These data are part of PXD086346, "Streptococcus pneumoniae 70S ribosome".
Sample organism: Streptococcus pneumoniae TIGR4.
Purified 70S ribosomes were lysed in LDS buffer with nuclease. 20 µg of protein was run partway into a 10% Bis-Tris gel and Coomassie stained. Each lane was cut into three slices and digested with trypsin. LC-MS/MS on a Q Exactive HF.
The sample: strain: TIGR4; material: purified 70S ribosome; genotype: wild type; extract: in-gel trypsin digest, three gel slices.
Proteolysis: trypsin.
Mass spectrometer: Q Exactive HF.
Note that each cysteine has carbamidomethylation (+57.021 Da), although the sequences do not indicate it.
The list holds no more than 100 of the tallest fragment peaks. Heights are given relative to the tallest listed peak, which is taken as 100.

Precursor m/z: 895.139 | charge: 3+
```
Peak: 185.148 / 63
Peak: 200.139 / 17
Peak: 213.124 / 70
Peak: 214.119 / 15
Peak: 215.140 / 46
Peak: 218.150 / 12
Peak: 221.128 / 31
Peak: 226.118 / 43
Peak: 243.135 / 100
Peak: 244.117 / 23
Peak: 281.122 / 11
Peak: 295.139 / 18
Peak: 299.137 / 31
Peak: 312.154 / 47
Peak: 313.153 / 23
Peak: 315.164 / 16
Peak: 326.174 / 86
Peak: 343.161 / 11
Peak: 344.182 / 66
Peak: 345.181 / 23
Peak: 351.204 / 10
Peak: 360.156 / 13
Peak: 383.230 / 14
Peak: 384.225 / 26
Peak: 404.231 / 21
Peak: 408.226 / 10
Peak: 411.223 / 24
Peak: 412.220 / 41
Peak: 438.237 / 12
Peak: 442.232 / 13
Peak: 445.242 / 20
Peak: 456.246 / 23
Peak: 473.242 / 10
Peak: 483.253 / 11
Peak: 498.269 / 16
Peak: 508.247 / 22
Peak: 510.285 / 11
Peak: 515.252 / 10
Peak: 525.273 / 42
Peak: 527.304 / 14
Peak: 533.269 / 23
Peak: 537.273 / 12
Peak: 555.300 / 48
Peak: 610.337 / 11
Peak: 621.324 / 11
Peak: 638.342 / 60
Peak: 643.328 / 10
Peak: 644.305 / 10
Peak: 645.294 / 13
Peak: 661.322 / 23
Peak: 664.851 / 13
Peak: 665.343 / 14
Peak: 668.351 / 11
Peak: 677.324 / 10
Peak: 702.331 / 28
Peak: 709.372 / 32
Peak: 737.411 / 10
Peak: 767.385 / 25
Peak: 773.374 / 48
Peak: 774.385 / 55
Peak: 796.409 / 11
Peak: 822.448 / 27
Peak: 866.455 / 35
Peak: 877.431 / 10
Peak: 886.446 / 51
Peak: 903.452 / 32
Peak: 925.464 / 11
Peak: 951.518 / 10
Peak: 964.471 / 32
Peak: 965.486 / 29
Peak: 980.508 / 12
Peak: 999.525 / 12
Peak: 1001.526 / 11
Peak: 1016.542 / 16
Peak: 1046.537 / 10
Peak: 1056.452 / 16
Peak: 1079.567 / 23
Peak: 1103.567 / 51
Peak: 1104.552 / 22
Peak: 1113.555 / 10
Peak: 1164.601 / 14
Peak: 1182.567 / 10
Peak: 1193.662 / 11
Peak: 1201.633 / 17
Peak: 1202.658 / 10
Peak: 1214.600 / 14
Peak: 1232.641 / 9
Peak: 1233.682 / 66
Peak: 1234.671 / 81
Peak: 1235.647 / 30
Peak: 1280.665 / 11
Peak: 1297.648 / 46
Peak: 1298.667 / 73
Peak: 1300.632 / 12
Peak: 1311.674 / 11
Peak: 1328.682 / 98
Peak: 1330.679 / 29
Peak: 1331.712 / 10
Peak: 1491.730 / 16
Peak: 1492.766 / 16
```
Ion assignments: y2-H2O at 200.139 | y2 at 218.150 | internal DVP at 312.154 | internal AGDV at 343.161 | y3 at 404.231 | internal VPDV at 411.223 | b5-H2O at 438.237 | b5 at 456.246 | y4-H2O at 515.252 | y4 at 533.269 | b6 at 555.300 | y5-H2O at 643.328 | y5-NH3 at 644.305 | y5 at 661.322 | y11(2+) at 664.851 | b8 at 767.385 | b9 at 866.455 | y7-NH3 at 886.446 | y7 at 903.452 | y8-NH3 at 999.525 | y8 at 1016.542 | b11 at 1079.567 | y9 at 1103.567 | y10-NH3 at 1214.600 | y11-NH3 at 1311.674 | y11 at 1328.682 | y12 at 1491.730
Proposed peptide: VLAGDVPDVVNIYPQSIELQEWAK, probability 0.99
Chemical formula: C123H191N29O38
Calculated mass: 2682.3905 Da
Intensity explained: 27%
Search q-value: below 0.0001
From protein: Sugar ABC transporter, sugar-binding protein (rafE, A0A0H2URJ7)
Position in protein: 81-104
Taxon: Streptococcus pneumoniae
Neutral mass: 2682.395 Da